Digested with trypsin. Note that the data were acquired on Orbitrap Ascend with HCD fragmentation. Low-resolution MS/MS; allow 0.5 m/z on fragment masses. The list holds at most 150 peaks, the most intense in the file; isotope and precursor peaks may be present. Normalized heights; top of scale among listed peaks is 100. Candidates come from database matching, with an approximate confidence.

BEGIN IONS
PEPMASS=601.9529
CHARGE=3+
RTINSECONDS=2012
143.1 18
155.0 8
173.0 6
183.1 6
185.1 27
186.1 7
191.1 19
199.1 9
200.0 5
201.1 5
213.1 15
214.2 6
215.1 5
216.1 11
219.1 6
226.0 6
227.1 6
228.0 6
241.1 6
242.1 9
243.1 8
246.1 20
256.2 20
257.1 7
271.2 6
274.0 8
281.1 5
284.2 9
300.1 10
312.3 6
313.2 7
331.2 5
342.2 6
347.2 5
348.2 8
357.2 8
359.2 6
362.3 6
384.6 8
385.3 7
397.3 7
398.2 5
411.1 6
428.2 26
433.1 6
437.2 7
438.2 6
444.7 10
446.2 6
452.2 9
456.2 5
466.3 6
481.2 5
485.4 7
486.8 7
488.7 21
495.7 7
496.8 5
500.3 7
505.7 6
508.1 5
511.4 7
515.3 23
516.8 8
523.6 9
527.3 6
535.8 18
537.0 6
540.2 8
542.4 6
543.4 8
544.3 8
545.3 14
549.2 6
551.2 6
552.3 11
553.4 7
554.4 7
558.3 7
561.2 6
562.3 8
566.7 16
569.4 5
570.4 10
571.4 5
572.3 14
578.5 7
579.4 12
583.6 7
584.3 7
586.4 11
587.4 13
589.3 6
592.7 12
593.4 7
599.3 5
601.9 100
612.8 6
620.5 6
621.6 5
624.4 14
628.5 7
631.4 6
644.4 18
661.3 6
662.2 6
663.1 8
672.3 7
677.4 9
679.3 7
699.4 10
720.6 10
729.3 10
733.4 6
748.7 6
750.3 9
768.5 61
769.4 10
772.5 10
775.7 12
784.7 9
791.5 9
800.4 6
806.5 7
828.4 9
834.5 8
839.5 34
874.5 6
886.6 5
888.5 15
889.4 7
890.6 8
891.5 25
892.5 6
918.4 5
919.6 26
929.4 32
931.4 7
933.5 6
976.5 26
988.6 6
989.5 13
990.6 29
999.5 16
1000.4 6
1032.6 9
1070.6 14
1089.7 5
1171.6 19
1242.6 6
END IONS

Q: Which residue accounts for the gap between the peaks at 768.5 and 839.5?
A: The step is 71.0; alanine (A) has residue mass 71.0 and matches it.

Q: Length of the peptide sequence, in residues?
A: Residues: 16.

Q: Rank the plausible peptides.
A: AFQNTATAC(cam)APVSHYR(+10), probability 0.99

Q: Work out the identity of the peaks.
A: 185.1: y1, 348.2: y2, 572.3: y4, 768.5: y6, 839.5: y7, 999.5: y8, 500.3: y8^2+, 1070.6: y9, 535.8: y9^2+, 1171.6: y10, 586.4: y10^2+, 1242.6: y11, 672.3: y12^2+, 219.1: b2, 347.2: b3, 562.3: b5, 331.2: y2-NH3, 201.1: b2-H2O, 544.3: b5-H2O, 545.3: b5-NH3, 191.1: a2, 729.3: y13^2+ or b14^2+, 769.4: y6 isotope, 1000.4: y8 isotope

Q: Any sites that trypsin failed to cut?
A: Zero missed sites.

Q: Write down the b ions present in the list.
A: b2, b3 and b5.

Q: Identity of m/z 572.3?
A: That's y4 at m/z 572.3, in other words the last 4 residues (SHYR), charge 1+.

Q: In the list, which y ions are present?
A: y1, y2, y4, y6, y7, y8, y9, y10, y11 and y12.